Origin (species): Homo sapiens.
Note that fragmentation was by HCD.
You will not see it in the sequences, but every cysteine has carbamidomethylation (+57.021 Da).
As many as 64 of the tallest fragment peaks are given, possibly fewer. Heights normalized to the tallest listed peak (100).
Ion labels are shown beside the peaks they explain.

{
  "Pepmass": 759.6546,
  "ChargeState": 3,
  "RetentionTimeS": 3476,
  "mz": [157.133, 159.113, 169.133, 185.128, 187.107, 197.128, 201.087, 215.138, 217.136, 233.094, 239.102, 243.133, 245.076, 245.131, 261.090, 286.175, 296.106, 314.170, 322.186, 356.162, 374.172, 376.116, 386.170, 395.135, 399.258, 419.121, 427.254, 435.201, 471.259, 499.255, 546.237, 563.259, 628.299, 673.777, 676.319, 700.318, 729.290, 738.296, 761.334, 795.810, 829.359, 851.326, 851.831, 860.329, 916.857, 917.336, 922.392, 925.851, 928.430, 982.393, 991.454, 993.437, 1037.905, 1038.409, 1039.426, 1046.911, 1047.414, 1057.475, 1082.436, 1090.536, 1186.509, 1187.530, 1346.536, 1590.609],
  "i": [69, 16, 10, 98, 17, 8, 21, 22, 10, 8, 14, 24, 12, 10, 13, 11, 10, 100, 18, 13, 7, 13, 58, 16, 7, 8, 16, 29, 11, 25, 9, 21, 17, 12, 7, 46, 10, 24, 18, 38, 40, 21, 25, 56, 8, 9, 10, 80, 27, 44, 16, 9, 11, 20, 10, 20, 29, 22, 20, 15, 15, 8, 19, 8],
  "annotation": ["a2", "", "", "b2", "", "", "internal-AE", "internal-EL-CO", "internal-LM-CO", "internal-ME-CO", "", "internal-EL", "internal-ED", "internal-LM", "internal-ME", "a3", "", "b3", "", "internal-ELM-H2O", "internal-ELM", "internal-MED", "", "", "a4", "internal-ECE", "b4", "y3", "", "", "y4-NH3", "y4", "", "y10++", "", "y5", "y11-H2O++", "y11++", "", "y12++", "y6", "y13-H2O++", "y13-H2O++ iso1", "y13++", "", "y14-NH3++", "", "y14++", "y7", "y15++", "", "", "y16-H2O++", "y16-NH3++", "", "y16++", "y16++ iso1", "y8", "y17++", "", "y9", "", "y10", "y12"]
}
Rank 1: LAELMEDECEEVEHQCQK (99%)
Modifications: only the fixed ones | Chemical formula: C91H145N25O37S3 | Calculated monoisotopic mass: 2275.9395 Da | Error: +1.1 ppm | Cleavages seen: 15 of 17 | From protein: HEAT repeat-containing protein 1 (HEATR1, Q9H583) | Protein positions: 2110-2127 | Organism: Homo sapiens | Measured neutral mass: 2275.942 Da | Order not fixed by the main ion series: C16-K18